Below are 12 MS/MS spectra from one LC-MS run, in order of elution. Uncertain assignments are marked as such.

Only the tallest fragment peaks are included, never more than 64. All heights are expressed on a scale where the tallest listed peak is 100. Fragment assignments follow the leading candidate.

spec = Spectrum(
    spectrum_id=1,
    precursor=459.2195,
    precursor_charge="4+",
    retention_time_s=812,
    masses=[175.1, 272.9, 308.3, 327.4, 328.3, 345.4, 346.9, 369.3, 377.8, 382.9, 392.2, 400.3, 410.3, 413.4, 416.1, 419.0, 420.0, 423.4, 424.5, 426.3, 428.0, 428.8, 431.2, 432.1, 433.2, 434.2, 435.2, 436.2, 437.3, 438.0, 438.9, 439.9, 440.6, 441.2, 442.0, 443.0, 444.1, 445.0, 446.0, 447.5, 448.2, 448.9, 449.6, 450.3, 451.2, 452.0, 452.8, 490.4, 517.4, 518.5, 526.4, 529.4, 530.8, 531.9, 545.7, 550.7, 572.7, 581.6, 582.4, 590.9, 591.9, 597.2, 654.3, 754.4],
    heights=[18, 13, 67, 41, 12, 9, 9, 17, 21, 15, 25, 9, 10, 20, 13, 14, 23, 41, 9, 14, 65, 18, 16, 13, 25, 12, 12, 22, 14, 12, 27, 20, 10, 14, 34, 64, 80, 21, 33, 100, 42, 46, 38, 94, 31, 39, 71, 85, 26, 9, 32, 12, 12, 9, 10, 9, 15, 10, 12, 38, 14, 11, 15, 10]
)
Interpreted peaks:
754.4,y7
413.4,y8²⁺ +A
526.4,y10²⁺ +EP
590.9,y11²⁺ +E
654.3,b5
392.2,b6²⁺ +E
308.3,b2 or y9³⁺
Call: IH(cam)EGC(cam)EEPATHNALAK (30%); (cam)-IHEGC(cam)EEPATHNALAK (25%)
Localization is not certain.
Measured neutral mass: 1832.849 Da

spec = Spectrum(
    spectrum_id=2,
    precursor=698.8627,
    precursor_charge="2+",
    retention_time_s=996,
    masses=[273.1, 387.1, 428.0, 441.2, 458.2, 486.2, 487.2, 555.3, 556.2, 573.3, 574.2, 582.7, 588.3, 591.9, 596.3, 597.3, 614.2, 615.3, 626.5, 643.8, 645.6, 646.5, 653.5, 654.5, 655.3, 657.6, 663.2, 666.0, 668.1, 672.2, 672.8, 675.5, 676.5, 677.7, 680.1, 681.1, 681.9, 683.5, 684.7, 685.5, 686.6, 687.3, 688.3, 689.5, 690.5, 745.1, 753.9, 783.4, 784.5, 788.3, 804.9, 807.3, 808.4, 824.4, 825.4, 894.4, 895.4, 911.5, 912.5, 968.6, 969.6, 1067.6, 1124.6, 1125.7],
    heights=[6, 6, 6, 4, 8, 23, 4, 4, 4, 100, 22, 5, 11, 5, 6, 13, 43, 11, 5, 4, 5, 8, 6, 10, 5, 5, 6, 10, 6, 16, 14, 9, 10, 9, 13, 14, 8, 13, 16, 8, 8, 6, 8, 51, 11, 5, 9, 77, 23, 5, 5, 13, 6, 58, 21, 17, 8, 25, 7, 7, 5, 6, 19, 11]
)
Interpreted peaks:
573.3,y6
783.4,y8 +PI
911.5,y9 +Q
1067.6,y11 +GV
1124.6,y12 +G
273.1,b2 +(cam)-SQ
387.1,b4 +GG
486.2,b5 +V
614.2,b6 +Q
824.4,b8 +PI
555.3,y6-H2O
894.4,y9-NH3
596.3,b6-H2O
597.3,b6-NH3
807.3,b8-NH3
458.2,a5 or y5-H2O
689.5,parent-H2O²⁺
487.2,b5 isotope
574.2,y6 isotope
615.3,b6 isotope
784.5,y8 isotope
808.4,b8-NH3 isotope
825.4,b8 isotope
895.4,y9-NH3 isotope
912.5,y9 isotope
1125.7,y12 isotope
Call: (cam)-SQGGVQPIPSQGGK (75%)
Measured neutral mass: 1395.711 Da

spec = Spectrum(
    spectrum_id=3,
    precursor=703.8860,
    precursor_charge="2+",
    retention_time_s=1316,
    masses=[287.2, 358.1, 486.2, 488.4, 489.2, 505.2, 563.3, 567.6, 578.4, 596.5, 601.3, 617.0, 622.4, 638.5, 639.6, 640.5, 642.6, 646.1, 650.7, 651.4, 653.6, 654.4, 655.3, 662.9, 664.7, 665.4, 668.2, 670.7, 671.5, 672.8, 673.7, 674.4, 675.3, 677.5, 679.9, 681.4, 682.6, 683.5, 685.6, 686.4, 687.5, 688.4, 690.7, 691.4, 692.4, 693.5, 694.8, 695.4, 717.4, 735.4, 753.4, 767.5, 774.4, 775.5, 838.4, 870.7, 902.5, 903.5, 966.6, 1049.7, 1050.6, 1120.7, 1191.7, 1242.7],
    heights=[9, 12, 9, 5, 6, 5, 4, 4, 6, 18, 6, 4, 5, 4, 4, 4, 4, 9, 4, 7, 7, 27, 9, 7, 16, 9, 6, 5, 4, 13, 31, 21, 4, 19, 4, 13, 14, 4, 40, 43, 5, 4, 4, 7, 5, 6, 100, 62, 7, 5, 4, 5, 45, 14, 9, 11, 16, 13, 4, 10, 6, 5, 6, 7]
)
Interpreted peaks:
578.4,y6
677.5,y7 +V
774.4,y8 +P
902.5,y9 +K
1049.7,y10 +F
1120.7,y11 +A
1191.7,y12 +A
596.5,y12²⁺
287.2,b3 +(cam)-SAA
358.1,b4 +A
505.2,b5 +F
1242.7,b13-H2O
694.8,parent-H2O²⁺
775.5,y8 isotope
1050.6,y10 isotope
Call: (cam)-SAAAFKPVGSTSVK (70%)
Measured neutral mass: 1405.757 Da

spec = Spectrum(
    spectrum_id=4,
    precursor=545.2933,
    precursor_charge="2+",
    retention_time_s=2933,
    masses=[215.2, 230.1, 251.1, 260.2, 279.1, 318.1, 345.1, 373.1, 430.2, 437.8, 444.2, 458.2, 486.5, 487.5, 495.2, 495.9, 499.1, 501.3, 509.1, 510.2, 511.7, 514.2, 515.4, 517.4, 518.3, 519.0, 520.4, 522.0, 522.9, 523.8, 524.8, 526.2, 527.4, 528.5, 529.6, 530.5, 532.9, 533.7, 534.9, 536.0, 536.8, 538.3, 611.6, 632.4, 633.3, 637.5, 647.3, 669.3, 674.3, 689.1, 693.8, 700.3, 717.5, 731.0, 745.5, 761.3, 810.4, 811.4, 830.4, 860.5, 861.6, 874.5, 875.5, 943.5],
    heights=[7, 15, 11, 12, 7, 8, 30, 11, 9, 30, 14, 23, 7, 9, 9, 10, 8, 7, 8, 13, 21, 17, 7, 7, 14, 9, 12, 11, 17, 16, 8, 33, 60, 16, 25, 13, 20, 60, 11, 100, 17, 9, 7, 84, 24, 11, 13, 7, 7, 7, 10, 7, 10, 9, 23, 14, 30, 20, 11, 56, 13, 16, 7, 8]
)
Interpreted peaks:
260.2,y2 +LK
444.2,y4 +AI
632.4,y6 +ST
745.5,y7 +L
860.5,y8 +D
230.1,b2 +(cam)-GD
345.1,b3 +D
458.2,b4 +L
830.4,b8
943.5,b9 +L
700.3,b7-NH3
430.2,a4
373.1,y3 or y7²⁺
536.0,parent-H2O²⁺
633.3,y6 isotope
861.6,y8 isotope
Call: (cam)-GDDLSTAILK (55%); GD(cam)DLSTAILK (15%)
Localization is not certain.
Measured neutral mass: 1088.572 Da

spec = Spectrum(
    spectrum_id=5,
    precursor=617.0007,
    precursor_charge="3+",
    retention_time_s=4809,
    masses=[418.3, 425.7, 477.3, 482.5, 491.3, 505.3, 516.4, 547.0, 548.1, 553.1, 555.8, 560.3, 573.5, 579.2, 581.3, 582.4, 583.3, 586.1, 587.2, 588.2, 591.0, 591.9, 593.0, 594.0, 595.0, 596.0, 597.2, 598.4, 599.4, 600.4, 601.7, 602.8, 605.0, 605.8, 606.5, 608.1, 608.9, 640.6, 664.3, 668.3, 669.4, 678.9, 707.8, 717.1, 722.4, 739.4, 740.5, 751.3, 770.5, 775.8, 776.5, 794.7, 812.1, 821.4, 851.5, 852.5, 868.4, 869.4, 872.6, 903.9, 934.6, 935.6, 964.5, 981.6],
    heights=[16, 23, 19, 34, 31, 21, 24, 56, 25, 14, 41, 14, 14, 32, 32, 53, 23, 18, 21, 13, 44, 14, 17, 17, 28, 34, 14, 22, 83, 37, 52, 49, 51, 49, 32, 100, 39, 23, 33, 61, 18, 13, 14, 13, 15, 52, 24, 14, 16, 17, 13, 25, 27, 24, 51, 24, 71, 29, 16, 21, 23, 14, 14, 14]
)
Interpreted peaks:
418.3,y4
505.3,y5 +S
668.3,y6 +Y
739.4,y7 +A
599.4,b4
555.8,b9²⁺
722.4,y7-NH3
491.3,y9²⁺ or b8²⁺
868.4,y8 or b7
964.5,y9-NH3 or b8-NH3
981.6,b8 or y9
600.4,b4 isotope
669.4,y6 isotope
740.5,y7 isotope
Call: (cam)-QLYHLGVIEAYSGLTK (70%)
Measured neutral mass: 1847.980 Da

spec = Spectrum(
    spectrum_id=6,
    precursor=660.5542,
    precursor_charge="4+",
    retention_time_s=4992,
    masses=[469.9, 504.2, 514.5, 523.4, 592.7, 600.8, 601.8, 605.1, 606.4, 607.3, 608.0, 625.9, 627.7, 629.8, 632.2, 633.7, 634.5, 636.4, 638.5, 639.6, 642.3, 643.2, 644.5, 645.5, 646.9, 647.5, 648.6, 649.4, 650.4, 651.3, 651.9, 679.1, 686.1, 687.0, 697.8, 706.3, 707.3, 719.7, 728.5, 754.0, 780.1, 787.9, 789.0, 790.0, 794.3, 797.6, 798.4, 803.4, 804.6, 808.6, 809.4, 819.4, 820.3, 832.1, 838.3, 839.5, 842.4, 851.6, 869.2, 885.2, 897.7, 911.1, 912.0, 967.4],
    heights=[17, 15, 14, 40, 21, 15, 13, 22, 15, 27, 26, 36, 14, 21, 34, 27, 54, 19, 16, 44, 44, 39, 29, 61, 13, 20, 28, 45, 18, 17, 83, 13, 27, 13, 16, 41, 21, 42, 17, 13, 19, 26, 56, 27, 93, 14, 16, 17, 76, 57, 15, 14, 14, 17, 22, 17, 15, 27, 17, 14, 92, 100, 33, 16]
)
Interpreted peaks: none
Call: unidentified
Measured neutral mass: 2638.188 Da

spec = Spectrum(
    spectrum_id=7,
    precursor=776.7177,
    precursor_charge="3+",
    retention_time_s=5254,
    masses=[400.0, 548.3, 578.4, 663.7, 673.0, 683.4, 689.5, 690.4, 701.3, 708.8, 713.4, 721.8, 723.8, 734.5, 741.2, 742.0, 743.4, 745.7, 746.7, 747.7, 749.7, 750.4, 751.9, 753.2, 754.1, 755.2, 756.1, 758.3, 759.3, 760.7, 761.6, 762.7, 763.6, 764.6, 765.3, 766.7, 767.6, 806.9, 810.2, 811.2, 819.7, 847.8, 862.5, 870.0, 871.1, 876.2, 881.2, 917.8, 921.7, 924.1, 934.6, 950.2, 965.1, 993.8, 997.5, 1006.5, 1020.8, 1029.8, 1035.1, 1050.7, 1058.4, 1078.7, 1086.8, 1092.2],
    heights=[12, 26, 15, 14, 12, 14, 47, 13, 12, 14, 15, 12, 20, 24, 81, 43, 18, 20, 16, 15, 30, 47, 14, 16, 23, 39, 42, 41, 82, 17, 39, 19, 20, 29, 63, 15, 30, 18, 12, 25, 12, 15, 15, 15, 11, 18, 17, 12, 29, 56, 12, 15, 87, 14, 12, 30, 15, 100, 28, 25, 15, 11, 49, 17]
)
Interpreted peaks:
578.4,y5
934.6,y8 +ENI
749.7,y12²⁺
806.9,y13²⁺ +N
921.7,y15²⁺ +TQ
965.1,y16²⁺ +S
1029.8,y17²⁺ +E
1086.8,y18²⁺ +N
876.2,b14²⁺
1035.1,b17²⁺ +GNF
Call: (cam)-VNESTQNWHQLENIGNFIK (70%)
Measured neutral mass: 2327.131 Da

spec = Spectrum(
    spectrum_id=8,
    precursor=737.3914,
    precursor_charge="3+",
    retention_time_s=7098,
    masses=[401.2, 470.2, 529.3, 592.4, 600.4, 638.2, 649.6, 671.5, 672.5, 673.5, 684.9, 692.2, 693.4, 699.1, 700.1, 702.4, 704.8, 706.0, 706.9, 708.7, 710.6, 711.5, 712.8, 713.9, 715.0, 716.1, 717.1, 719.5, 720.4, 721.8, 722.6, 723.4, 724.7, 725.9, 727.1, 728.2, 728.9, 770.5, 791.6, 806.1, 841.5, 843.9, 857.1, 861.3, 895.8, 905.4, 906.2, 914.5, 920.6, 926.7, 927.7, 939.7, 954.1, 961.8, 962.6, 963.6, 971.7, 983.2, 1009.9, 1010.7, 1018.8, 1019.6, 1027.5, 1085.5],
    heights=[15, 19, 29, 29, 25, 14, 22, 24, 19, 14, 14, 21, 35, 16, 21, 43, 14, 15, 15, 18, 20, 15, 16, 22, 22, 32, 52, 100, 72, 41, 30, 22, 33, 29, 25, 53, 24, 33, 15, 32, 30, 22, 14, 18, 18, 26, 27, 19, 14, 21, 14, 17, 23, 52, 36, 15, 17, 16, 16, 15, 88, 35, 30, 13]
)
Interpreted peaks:
401.2,y3 +ILR
529.3,y4 +Q
600.4,y5 +A
671.5,y6 +A
914.5,y8 +NE
1027.5,y9 +L
895.8,y17²⁺
592.4,b11²⁺
706.0,b13²⁺ +LN
770.5,b14²⁺ +E
806.1,b15²⁺ +A
905.4,b17²⁺ +AQ
961.8,b18²⁺ +I
1018.8,b19²⁺ +L
841.5,b7 or b16²⁺
Call: (cam)-HILGFDTGDAVLNEAAQILR (65%)
Measured neutral mass: 2209.152 Da

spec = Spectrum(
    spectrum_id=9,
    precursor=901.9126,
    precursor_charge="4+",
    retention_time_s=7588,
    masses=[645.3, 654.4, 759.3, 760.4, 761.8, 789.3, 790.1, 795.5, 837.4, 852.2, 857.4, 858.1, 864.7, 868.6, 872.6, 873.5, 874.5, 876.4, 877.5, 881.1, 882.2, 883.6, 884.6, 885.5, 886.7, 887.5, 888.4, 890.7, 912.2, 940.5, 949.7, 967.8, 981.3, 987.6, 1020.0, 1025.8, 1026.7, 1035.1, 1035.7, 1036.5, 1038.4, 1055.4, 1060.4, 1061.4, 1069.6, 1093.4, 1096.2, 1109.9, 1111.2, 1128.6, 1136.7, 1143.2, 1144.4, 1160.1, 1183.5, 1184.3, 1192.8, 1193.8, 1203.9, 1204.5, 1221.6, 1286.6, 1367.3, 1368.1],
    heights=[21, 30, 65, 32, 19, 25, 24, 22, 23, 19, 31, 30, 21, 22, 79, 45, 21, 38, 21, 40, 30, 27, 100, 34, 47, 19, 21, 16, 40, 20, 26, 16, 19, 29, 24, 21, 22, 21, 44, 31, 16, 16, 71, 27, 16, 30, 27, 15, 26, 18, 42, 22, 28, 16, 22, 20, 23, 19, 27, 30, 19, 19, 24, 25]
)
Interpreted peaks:
645.3,y5
759.3,y6 +N
872.6,y7 +I
1035.7,y8 +Y
1221.6,y9 +W
1020.0,y16²⁺
1096.2,y17²⁺ +D(k)
1160.1,y18²⁺ +Q
1203.9,y19²⁺ +S
886.7,b8
890.7,b16²⁺
1192.8,b21²⁺
1367.3,b23²⁺ +WY
868.6,b8-H2O
760.4,y6 isotope
873.5,y7 isotope
887.5,b8 isotope
Call: TPEVTC(cam)VVVDVSQDDPEVQFTWYINNEQVR with a potassium ion in place of a proton (+37.956 Da) (unlocalised) (40%)
Measured neutral mass: 3603.621 Da

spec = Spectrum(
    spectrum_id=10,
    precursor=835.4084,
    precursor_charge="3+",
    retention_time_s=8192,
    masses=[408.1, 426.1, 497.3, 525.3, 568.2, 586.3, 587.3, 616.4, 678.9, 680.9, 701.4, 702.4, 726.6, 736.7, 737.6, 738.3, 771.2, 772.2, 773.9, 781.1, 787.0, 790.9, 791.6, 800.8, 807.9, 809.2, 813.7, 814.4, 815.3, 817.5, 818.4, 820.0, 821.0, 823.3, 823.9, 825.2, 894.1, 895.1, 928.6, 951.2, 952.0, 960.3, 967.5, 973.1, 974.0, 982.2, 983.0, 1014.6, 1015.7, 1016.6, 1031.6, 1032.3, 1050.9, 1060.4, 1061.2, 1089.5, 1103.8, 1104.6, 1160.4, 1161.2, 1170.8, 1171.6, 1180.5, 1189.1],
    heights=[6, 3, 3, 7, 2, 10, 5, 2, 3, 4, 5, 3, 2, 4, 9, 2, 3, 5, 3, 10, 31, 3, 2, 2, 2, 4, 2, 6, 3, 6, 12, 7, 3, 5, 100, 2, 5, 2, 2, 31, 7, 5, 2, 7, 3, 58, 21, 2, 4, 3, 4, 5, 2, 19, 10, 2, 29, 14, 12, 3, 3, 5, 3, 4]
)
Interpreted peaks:
586.3,y4
701.4,y5 +D
814.4,y6 +L
982.2,y16²⁺
1031.6,y17²⁺ +V
1060.4,y18²⁺ +G
1103.8,y19²⁺ +S
1160.4,y20²⁺ +L
525.3,b6-NH3
951.2,b18-H2O²⁺
587.3,y4 isotope
702.4,y5 isotope
815.3,y6 isotope
Call: QGLSGVPILSEEELSLLDEFYK and a calcium ion in place of two protons (+37.947 Da), position not fixed by the fragments (90%)
Measured neutral mass: 2503.203 Da

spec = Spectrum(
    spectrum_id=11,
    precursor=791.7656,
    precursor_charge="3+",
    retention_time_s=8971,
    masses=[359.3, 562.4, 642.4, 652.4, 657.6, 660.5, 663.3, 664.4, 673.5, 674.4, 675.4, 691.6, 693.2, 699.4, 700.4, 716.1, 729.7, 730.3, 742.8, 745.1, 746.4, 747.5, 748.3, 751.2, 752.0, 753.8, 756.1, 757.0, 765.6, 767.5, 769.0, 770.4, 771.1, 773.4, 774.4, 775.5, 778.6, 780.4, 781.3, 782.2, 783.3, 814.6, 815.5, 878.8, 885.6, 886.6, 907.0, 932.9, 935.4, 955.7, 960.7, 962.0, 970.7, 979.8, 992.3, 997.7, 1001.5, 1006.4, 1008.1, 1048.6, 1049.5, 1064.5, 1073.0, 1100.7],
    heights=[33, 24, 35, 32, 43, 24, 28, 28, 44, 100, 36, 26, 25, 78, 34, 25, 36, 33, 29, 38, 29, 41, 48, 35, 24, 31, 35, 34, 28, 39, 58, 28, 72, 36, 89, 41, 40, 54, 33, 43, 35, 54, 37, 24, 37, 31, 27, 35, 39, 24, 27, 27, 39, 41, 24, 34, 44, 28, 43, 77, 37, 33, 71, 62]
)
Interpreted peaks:
359.3,y3 +ALR
642.4,y6 +PGE
699.4,y7 +G
814.6,y8 +D
885.6,y9 +A
1048.6,y10 +Y
907.0,y17²⁺
1073.0,y20²⁺ +AFL
674.4,b6
997.7,b9 +PIL
663.3,b12²⁺ +SQI
745.1,b13²⁺ +Y
780.4,b14²⁺ +A
1008.1,b19²⁺
675.4,b6 isotope
700.4,y7 isotope
1049.5,y10 isotope
Call: (cam)-TAAFLLPILSQIYADGPGEALR (55%)
Measured neutral mass: 2372.275 Da

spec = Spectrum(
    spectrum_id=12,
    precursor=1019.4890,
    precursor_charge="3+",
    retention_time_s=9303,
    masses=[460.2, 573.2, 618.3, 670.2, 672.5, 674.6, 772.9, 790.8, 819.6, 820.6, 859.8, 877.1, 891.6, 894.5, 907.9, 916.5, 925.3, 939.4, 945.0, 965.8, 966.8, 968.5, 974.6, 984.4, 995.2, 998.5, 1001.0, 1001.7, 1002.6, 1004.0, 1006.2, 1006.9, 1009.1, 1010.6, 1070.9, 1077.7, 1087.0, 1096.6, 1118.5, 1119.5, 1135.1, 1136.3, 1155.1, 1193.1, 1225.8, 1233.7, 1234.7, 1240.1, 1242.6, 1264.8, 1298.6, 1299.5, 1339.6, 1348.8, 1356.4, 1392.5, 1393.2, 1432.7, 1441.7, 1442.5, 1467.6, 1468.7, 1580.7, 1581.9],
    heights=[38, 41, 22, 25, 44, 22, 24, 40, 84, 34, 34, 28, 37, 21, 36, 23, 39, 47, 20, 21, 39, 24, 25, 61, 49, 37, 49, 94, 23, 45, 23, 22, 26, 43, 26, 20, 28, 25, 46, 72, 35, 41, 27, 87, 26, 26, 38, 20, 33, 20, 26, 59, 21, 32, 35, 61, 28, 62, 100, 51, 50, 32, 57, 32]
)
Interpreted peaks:
460.2,y4
573.2,y5 +I
672.5,y6 +V
1118.5,y10
1233.7,y11 +D
1348.8,y12 +D
859.8,y16²⁺
916.5,y17²⁺ +L
968.5,b8
1096.6,b9 +Q
1467.6,b12 +ELQ(deam)
1580.7,b13 +I
790.8,b13²⁺
1119.5,b20²⁺
1193.1,b21²⁺ +F
1242.6,b22²⁺ +V
1299.5,b23²⁺ +I
1392.5,b25²⁺ +DA
1441.7,b26²⁺ +V
1010.6,b18-H2O²⁺
1432.7,b26-H2O²⁺
819.6,b14²⁺ or y7
1468.7,b12 isotope
1581.9,b13 isotope
Call: EISFDTM(ox)QQELQ(deam)IGADDVEAFVIDAVR (75%); EISFDTM(ox)QQ(deam)ELQIGADDVEAFVIDAVR (10%)
Localization is not certain.
Measured neutral mass: 3055.445 Da

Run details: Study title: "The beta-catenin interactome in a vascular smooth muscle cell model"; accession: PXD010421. The material is from Rattus norvegicus. Sample conditions: strain: A10 (ATCC CRL-1476); material: aortic vascular smooth muscle cells; medium: high glucose DMEM with 10% fetal bovine serum; treatment: rabbit serum control pull-down; extract: immunoprecipitate eluate. Enzyme used for proteolysis: trypsin. MS/MS on LTQ Orbitrap Elite, fragmentation by CID. Low-resolution MS/MS; allow 0.5 m/z on fragment masses.